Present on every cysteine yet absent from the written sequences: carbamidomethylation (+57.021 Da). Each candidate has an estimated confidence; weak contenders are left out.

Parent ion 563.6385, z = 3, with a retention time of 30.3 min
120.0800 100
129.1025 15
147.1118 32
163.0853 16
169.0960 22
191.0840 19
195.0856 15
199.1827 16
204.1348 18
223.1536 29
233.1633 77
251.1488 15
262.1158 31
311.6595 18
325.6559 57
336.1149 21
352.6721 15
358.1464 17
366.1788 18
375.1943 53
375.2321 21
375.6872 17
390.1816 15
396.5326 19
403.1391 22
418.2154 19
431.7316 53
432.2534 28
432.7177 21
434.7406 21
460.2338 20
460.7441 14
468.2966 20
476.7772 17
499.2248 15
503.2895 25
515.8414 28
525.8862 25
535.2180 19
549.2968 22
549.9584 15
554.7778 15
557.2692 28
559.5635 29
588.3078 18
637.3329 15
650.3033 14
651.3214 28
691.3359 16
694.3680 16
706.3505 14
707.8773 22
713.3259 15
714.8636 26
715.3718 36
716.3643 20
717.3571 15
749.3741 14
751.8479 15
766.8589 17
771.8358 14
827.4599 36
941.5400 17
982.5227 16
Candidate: HIFDHVIGPEGVLAGK
Assignment confidence: probable
Close rivals: none in contention
Modifications: none | Monoisotopic mass: 1687.9046 Da | Error: -6.5 ppm | Matched intensity: 33% | Bonds covered: 8 of 15 | Source protein: ATP-binding cassette sub-family C member 3 (ABCC3, O15438) | Residues: 788-803 | Taxon: Homo sapiens | Order taken from the database: H1-I2, F3-H5, P9-L13
Fragment annotation:
120.0800 100 F immonium
129.1025 15 y(1)-18
147.1118 32 y(1)
163.0853 16 n/a
169.0960 22 n/a
191.0840 19 n/a
195.0856 15 n/a
199.1827 16 n/a
204.1348 18 y(2)
223.1536 29 a(2)
233.1633 77 n/a
251.1488 15 b(2)
262.1158 31 n/a
311.6595 18 n/a
325.6559 57 b(5)^2
336.1149 21 n/a
352.6721 15 n/a
358.1464 17 n/a
366.1788 18 b(6)-18^2
375.1943 53 b(6)^2
375.2321 21 n/a
375.6872 17 n/a
390.1816 15 n/a
396.5326 19 n/a
403.1391 22 n/a
418.2154 19 n/a
431.7316 53 b(7)^2
432.2534 28 n/a
432.7177 21 n/a
434.7406 21 n/a
460.2338 20 b(8)^2
460.7441 14 n/a
468.2966 20 n/a
476.7772 17 n/a
499.2248 15 n/a
503.2895 25 n/a
515.8414 28 n/a
525.8862 25 n/a
535.2180 19 n/a
549.2968 22 n/a
549.9584 15 n/a
554.7778 15 n/a
557.2692 28 n/a
559.5635 29 n/a
588.3078 18 n/a
637.3329 15 n/a
650.3033 14 b(5)
651.3214 28 n/a
691.3359 16 n/a
694.3680 16 n/a
706.3505 14 n/a
707.8773 22 b(13)^2
713.3259 15 n/a
714.8636 26 n/a
715.3718 36 n/a
716.3643 20 n/a
717.3571 15 n/a
749.3741 14 b(6)
751.8479 15 n/a
766.8589 17 n/a
771.8358 14 n/a
827.4599 36 y(9)
941.5400 17 n/a
982.5227 16 n/a

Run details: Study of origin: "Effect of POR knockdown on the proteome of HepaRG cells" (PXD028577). The biological source of the sample is Homo sapiens. Recorded for this sample: strain: HepaRG; material: differentiated HepaRG cells. Proteins were cut into peptides with trypsin. MS instrument: 6550 iFunnel Q-TOF LC/MS.